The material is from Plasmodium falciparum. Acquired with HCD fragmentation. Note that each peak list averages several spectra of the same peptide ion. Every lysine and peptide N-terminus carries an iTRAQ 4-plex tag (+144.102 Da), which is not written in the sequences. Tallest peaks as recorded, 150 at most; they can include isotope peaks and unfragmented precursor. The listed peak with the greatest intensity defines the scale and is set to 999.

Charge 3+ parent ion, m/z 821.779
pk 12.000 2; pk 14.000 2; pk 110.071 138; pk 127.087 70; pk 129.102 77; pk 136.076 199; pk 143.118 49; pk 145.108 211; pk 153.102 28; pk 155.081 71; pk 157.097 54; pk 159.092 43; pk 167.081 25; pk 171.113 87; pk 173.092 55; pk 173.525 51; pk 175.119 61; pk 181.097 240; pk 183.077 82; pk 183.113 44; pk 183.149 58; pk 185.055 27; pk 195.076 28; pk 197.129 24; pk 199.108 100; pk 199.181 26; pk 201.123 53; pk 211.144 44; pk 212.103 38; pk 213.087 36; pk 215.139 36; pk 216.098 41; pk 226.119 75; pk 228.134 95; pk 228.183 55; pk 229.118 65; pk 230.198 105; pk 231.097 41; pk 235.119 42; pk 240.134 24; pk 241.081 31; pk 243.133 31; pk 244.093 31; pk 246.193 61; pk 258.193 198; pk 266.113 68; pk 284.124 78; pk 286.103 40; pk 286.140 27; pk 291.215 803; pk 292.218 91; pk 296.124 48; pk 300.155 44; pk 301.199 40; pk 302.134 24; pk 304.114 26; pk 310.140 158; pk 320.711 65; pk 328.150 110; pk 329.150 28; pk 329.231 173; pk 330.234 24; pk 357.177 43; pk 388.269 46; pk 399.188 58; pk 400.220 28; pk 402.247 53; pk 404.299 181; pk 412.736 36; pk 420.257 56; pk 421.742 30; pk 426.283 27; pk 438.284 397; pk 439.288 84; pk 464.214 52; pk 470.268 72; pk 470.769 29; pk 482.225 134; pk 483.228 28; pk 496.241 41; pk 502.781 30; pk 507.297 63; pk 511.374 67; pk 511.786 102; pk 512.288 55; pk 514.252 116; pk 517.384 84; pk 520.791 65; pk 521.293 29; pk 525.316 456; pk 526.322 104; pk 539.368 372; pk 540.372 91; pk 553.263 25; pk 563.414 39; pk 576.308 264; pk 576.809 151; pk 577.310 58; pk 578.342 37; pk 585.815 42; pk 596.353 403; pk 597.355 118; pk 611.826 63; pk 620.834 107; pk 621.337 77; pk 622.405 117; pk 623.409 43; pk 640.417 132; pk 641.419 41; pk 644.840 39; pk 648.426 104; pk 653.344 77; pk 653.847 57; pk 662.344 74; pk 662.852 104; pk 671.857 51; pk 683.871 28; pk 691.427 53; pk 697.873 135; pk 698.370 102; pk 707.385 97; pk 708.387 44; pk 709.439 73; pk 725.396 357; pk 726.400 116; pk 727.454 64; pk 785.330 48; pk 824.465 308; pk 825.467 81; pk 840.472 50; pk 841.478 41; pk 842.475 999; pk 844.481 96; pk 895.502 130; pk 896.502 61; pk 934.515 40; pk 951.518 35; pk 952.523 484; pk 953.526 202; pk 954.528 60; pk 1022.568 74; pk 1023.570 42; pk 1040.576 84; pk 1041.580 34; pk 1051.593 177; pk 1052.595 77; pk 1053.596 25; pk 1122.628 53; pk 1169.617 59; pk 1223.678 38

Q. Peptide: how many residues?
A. 22 residues in total.

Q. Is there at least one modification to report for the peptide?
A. None to report.

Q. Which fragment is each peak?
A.
291.215: y1
438.284: y2
525.316: y3
596.353: y4
725.396: y5
824.465: y6
412.736: y6++
895.502: y7
952.523: y8
1051.593: y9
1122.628: y10
1223.678: y11
258.193: b1
329.231: b2
426.283: b3
539.368: b4
640.417: b5
727.454: b6
842.475: b7
1040.576: b9
1169.617: b10
507.297: y3-H2O
578.342: y4-H2O
707.385: y5-H2O
934.515: y8-H2O
622.405: b5-H2O
709.439: b6-H2O
1022.568: b9-H2O
230.198: a1
511.374: a4
129.102: VG-CO internal
143.118: AV-CO internal
155.081: AT-H2O internal
157.097: VG internal
171.113: AV internal
173.092: AT internal
181.097: PT-H2O internal
183.149: PI-CO internal
197.129: IT-H2O internal
199.108: PT internal
201.123: VE-CO internal
211.144: PI internal
213.087: DP internal
215.139: IT internal
228.134: AVG internal
229.118: VE internal
231.097: TE internal
284.124: TEA-H2O internal
286.103: TSD-H2O internal
300.155: AVE internal
302.134: TEA internal
304.114: TSD internal
310.140: PTE-H2O internal
328.150: PTE internal
357.177: GAVE internal
399.188: PTEA internal
514.252: PITSD internal
145.108: whole tag
292.218: y1 13C
329.150: PTE internal 13C
330.234: b2 13C
439.288: y2 13C
526.322: y3 13C
540.372: b4 13C
597.355: y4 13C
623.409: b5-H2O 13C
641.419: b5 13C
708.387: y5-H2O 13C
726.400: y5 13C
825.467: y6 13C
896.502: y7 13C
953.526: y8 13C
954.528: y8 13C2
1023.570: b9-H2O 13C
1041.580: b9 13C
1052.595: y9 13C
1053.596: y9 13C2

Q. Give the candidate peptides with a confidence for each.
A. LAPITSDPTEATAVGAVEASFK [almost certain]

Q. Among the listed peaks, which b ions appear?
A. b1, b2, b3, b4, b5, b6, b7, b9 and b10.

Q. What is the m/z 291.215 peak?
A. The ion y1 accounts for m/z 291.215: the last residue (K), charge 1+.